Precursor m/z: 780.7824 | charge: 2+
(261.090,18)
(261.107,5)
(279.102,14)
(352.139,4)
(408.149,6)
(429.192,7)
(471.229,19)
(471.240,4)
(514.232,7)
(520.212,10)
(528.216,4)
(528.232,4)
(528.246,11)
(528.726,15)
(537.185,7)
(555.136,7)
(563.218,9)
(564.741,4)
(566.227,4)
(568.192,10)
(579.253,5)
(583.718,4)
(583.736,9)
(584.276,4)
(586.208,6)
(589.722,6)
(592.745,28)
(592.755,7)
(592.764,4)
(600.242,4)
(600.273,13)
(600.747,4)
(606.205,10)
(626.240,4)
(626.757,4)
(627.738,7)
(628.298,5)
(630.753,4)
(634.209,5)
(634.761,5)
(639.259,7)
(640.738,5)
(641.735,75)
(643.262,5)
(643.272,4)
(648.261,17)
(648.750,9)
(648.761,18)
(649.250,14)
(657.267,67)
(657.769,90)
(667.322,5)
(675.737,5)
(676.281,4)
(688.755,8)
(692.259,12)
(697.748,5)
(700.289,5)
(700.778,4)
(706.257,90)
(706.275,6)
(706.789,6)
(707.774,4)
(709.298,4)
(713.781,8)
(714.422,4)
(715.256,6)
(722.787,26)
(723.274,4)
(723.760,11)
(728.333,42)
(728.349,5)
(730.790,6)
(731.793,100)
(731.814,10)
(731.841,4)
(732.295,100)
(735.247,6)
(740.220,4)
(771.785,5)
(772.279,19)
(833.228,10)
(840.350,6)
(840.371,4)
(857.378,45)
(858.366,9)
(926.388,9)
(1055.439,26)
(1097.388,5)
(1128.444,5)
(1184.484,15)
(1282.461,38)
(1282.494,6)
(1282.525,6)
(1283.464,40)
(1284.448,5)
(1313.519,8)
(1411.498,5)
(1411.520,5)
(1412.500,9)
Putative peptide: NAEREQES[Phospho]EEEM (0.99)
Molecular formula: C56H90N17O31PS; Precursor mass error: +3.6 ppm; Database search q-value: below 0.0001; Protein match: Transmembrane protein 45A (TMEM45A, Q9NWC5); Taxon: Homo sapiens
Peak identities:
y2-H2O: 261.090
y2: 279.102
y3: 408.149
b7²⁺: 429.192
b4: 471.229
y4: 537.185
internal-ES[Phospho]EE: 555.136
b10-H3PO4²⁺: 592.745
b5: 600.273
y5-H3PO4: 606.205
y10-H3PO4²⁺: 639.259
b10²⁺: 641.735
b11-H3PO4²⁺: 657.267
b11-H3PO4²⁺ isotope: 657.769
b11-NH3²⁺: 697.748
b11²⁺: 706.257
y11²⁺: 723.760
b6: 728.333
precursor-H3PO4²⁺: 731.793
precursor-H3PO4²⁺ isotope: 732.295
y6-H3PO4: 735.247
precursor-H2O²⁺: 771.785
y6: 833.228
b7-NH3: 840.350
b7: 857.378
b9-H3PO4: 1055.439
b10-H3PO4: 1184.484
b10: 1282.461
b10 isotope: 1283.464
b11-H3PO4: 1313.519
b11: 1411.498

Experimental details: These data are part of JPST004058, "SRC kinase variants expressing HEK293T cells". Sample from Homo sapiens. Experimental condition: strain: HEK293T; material: cell lysate; extract: TiO2 phosphopeptide enrichment; genotype: GFP only (control). Protein digestion was performed with trypsin.